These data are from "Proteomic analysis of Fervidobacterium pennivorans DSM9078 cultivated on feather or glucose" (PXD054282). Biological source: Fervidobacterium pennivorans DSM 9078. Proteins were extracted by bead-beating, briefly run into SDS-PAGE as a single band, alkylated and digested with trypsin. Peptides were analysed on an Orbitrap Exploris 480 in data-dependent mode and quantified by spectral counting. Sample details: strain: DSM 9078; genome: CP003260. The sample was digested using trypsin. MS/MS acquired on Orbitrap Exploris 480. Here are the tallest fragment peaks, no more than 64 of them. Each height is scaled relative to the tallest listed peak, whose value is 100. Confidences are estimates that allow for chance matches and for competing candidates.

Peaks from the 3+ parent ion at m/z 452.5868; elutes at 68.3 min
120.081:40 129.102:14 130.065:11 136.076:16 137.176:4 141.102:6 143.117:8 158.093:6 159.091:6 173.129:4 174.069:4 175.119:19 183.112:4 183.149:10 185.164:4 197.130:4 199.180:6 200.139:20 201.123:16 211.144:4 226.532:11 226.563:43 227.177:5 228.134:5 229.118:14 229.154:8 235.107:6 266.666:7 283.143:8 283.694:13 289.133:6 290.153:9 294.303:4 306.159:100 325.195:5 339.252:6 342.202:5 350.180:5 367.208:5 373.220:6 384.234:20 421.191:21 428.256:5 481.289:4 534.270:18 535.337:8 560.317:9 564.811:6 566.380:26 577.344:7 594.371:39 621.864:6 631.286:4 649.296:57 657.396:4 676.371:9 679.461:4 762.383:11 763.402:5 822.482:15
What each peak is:
  175.119 y1
  306.159 y2
  421.191 y3
  534.270 y4
  649.296 y5
  762.383 y6
  564.811 y9++
  228.134 b2
  384.234 b3
  481.289 b4
  594.371 b5
  822.482 b7
  158.093 y1-NH3
  289.133 y2-NH3
  631.286 y5-H2O
  367.208 b3-NH3
  577.344 b5-NH3
  200.139 a2
  566.380 a5
  183.149 int PI-CO
  199.180 int IL-CO
  201.123 int LD-CO
  211.144 int PI
  227.177 int IL
  229.118 int LD
  342.202 int ILD
Best candidate: NLRPILDLDMR
Est. probability: 99%
Molecular formula: C58H102N18O17S
Calculated monoisotopic mass: 1354.7391 Da
Mass error: -0.4 ppm
Intensity explained: 59%
Bond coverage: 9 of 10
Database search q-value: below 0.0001
Organism: Fervidobacterium pennivorans
Observed mass: 1354.739 Da